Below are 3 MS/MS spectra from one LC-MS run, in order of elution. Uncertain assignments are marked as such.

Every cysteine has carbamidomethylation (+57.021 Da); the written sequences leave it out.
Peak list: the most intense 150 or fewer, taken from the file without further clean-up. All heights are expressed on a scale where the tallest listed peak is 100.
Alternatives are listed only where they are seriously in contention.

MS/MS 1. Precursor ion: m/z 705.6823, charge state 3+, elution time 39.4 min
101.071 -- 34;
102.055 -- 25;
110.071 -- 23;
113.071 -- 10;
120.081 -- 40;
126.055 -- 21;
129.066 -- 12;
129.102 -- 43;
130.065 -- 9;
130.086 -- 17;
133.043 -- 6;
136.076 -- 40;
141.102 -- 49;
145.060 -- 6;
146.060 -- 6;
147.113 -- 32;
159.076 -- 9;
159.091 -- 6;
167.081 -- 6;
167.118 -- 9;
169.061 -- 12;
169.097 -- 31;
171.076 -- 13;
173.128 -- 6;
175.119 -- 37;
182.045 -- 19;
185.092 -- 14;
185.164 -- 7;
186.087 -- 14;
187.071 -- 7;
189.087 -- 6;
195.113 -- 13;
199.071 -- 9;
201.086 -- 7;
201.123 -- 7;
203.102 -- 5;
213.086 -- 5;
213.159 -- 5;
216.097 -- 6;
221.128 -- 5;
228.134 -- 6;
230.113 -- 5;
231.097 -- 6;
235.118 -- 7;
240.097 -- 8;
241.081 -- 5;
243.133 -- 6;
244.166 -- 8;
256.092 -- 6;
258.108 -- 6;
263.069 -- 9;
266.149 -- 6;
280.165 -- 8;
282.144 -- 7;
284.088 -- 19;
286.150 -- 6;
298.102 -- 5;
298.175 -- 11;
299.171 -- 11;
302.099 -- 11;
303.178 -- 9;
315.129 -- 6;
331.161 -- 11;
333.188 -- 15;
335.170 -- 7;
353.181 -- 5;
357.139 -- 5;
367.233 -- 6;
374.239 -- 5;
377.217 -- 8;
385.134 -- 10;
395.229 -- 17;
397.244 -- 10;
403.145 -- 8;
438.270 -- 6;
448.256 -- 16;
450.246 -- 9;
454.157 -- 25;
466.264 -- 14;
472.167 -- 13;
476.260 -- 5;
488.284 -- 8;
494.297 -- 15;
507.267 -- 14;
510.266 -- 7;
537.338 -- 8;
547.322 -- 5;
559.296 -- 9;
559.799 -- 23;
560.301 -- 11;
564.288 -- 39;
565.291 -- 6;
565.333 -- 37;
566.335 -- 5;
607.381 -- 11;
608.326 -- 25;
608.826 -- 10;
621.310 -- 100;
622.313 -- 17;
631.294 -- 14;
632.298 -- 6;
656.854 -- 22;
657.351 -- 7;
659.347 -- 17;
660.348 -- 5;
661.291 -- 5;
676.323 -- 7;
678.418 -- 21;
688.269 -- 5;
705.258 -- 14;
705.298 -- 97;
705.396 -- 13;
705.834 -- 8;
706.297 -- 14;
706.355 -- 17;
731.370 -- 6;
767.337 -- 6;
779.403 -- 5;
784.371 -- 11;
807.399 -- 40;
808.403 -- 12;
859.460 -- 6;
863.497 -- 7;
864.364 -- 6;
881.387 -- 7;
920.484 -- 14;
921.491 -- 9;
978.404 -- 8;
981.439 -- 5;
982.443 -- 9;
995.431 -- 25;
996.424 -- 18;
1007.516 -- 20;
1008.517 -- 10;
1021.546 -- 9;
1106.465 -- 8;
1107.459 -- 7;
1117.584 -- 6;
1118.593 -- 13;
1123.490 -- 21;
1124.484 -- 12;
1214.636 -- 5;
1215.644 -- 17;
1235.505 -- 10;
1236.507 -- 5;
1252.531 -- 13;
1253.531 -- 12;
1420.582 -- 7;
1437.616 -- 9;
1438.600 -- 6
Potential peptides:
1. APPSIVLGQEQD(-18.01)NYGGGFQR (90%)
Monoisotopic mass: 2114.0181 Da
Matched intensity: 42%
Bonds covered: 16 of 19
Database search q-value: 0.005
Organism: Mus musculus
Precursor neutral mass: 2114.025 Da
Fragment assignments: y6 (621.310); a2 (141.102); imm F (120.081); imm Y (136.076); y5 (564.288); b6 (565.333); y1 (175.119); imm Q (101.071); b2 (169.097); imm E (102.055); y9 (995.431); y10 (1123.490); b7 (678.418); y6 M+1 (622.313); int PPSI (395.229); b5-H2O (448.256); int PPSIV (494.297); b5 (466.264); y4 (507.267); y11 (1252.531); y10 M+1 (1124.484); y11 M+1 (1253.531); int PPSIVL (607.381); int PSI (298.175); y7 (784.371); int LGQ (299.171); y11-NH3 (1235.505); int PSIV (397.244); y2 (303.178); y13 (1437.616); y3 (450.246); int PSI-H2O (280.165); y10-NH3 (1106.465); y9-NH3 (978.404); a6 (537.338); b4-H2O (335.170); y8-NH3 (881.387); y13-NH3 (1420.582); int PPS (282.144); y10-NH3 M+1 (1107.459); b9 (863.497); int GQE (315.129); b3 (266.149); y5 M+1 (565.291); a5 (438.270); y2-NH3 (286.150); y11-NH3 M+1 (1236.507); b4 (353.181); b6 M+1 (566.335); b6-H2O (547.322)

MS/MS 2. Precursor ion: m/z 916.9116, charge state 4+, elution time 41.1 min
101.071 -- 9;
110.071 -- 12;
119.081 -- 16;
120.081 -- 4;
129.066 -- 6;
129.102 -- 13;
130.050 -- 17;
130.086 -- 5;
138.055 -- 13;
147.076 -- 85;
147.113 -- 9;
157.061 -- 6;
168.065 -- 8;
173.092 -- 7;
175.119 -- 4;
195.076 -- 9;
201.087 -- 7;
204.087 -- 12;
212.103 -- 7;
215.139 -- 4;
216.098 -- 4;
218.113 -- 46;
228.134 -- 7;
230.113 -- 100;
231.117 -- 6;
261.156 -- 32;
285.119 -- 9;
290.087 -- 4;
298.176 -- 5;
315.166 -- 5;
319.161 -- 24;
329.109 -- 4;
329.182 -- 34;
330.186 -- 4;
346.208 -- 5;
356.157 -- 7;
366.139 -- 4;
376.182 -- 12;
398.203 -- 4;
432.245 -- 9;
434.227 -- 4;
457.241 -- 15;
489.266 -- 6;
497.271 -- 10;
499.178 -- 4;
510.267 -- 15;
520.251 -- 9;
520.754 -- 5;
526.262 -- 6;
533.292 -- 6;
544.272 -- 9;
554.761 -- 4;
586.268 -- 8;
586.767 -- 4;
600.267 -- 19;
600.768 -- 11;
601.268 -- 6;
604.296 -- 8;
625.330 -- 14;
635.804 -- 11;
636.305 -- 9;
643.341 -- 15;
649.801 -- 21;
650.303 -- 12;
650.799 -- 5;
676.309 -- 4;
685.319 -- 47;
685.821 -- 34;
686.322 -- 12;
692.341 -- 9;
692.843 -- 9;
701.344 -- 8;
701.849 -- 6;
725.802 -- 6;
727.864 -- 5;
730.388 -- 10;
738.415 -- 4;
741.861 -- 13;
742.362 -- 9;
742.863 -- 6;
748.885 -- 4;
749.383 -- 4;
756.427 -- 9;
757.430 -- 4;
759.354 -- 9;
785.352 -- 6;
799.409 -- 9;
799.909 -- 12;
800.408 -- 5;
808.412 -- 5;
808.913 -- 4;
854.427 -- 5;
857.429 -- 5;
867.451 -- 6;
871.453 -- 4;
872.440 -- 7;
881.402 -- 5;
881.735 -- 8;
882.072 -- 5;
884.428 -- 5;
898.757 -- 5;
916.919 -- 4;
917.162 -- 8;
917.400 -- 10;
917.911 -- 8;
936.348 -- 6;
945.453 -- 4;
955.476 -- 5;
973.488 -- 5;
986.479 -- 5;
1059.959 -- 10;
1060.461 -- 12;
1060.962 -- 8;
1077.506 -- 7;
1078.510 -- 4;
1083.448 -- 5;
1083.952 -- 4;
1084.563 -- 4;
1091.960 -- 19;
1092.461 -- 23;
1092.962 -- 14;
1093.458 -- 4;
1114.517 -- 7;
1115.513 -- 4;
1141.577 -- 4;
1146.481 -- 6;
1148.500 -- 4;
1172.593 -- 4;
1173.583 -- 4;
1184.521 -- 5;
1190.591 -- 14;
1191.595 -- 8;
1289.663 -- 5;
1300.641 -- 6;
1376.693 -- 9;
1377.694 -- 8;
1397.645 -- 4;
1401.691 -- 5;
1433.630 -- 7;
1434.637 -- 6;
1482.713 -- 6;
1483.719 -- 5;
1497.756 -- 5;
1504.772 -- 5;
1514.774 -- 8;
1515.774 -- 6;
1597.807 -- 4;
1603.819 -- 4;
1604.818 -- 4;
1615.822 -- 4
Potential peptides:
1. ERFPSLHGDCVALPNGDDGECRGNLFM(+15.99)DIN(+0.98)NK (80%)
2. ERFPSLHGDCVALP(+15.99)NGDDGECRGNLFMDIN(+0.98)NK (5%)
These differ only in where the modification sits.
Organism: Mus musculus
Precursor neutral mass: 3663.617 Da
Fragment assignments, taking the likeliest candidate: b12++ (685.319); b12++ M+1 (685.821); y2 (261.156); y19++ M+1 (1092.461); b11++ (649.801); b10++ (600.267); y19++ (1091.960); y19++ M+2 (1092.962); b13++ (741.861); y1-H2O (129.102); imm H (110.071); b11++ M+1 (650.303); y19-CH4SO++ M+1 (1060.461); y3 (376.182); b12++ M+2 (686.322); b10++ M+1 (600.768); y19-CH4SO++ (1059.959); b6 (730.388); y1 (147.113); b9++ (520.251); b13++ M+1 (742.362); y19-CH4SO++ M+2 (1060.962); y5 (604.296); b13++ M+2 (742.863); b10++ M+2 (601.268); b13 (1482.713); y4 (489.266); b7 (867.451); b9++ M+1 (520.754); b11++ M+2 (650.799); y19-NH3++ (1083.448); b13 M+1 (1483.719); int PSL (298.176); y1-NH3 (130.086); b7++ (434.227); int PNGDD (499.178); b12-H2O++ (676.309); imm F (120.081); y20++ (1148.500); y19++ M+3 (1093.458); y19-NH3++ M+1 (1083.952)

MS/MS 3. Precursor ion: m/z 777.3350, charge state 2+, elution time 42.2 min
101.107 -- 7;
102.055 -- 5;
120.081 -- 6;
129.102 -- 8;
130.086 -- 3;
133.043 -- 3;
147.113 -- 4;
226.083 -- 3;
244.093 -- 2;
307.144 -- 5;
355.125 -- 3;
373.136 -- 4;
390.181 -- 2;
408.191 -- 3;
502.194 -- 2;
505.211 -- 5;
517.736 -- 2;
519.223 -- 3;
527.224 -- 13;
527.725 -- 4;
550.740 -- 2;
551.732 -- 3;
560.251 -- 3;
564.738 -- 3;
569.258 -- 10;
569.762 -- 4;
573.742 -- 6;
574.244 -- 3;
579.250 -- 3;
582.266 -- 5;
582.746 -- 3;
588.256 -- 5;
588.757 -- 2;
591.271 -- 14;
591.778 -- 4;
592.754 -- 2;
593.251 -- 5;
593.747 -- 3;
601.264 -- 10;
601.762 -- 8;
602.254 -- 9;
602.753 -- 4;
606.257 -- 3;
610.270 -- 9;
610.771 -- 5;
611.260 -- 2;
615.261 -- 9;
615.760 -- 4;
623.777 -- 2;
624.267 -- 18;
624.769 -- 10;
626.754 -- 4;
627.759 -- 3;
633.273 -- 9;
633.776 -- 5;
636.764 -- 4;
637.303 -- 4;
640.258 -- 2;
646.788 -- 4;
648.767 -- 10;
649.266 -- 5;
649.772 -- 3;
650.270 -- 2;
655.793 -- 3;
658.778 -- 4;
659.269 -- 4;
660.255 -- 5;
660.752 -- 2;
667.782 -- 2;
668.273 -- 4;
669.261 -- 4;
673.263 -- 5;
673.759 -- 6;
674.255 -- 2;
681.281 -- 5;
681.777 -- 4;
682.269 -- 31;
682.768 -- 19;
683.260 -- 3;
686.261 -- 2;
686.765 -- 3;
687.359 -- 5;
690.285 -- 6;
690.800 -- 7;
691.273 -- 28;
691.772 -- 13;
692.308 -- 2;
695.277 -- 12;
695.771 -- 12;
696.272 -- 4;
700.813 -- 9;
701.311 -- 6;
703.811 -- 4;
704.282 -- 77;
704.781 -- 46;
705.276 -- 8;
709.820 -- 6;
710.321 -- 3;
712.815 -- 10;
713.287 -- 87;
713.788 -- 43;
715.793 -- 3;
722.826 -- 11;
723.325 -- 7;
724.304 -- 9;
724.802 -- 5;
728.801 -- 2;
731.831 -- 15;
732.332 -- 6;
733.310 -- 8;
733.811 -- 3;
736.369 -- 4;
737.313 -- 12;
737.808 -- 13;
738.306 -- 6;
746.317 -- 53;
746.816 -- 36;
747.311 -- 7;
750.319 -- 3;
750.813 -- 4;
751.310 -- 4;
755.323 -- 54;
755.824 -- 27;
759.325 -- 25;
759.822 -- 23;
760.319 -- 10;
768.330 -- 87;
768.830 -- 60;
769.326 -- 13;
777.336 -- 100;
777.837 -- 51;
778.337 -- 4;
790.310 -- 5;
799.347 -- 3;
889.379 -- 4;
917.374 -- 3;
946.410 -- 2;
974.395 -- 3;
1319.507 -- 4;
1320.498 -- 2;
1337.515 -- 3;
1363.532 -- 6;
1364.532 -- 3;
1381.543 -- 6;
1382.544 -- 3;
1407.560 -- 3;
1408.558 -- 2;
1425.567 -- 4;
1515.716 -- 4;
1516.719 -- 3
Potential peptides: no reliable match
Precursor neutral mass: 1552.655 Da

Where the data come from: The sample was taken from Mus musculus. Recorded for this sample: material: blood plasma. Digest: trypsin. Note that fragmentation was by HCD.